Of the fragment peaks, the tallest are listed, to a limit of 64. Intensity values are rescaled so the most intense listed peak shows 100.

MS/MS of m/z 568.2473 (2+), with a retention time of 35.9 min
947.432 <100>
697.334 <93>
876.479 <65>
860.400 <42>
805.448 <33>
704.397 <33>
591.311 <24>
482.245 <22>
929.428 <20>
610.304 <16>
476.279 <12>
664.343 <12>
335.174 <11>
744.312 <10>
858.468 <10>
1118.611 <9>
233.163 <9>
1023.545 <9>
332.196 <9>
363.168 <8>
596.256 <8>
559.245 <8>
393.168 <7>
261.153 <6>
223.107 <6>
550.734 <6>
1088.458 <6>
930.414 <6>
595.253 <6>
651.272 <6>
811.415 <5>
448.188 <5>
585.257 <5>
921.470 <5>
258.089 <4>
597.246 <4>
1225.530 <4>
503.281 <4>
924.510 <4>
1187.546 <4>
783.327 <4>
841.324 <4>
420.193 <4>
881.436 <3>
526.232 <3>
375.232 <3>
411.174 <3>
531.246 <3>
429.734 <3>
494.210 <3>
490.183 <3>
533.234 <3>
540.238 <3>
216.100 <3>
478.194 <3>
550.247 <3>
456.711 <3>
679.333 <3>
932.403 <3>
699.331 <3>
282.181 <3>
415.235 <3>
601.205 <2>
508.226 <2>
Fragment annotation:
* 335.174 = y3
* 482.245 = y4
* 610.304 = y5
* 697.334 = y6
* 860.400 = y7
* 947.432 = y8
* 929.428 = y8-H2O
* 930.414 = y8-NH3
* 258.089 = b3-H2O
* 559.245 = p-H2O(2+)
* 216.100 = int(SQ)
* 363.168 = int(SQF)
* 494.210 = int(SQFM)
* 526.232 = int(YSQF)
Best match: GMSYSQFMGK, 99%
Mods: none
Mass error: -3.3 ppm
Explained intensity: 47%
Backbone bonds with an ion: 6 of 9
Taxon: Flavobacterium johnsoniae
Peptide ends: one end was not made by the enzyme
Residues the ladder does not order: G1-M2, M8-K10

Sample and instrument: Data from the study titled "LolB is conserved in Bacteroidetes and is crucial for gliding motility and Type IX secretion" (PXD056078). The sample originates from Flavobacterium johnsoniae. The protease here was trypsin. Instrument for these spectra: timsTOF Pro.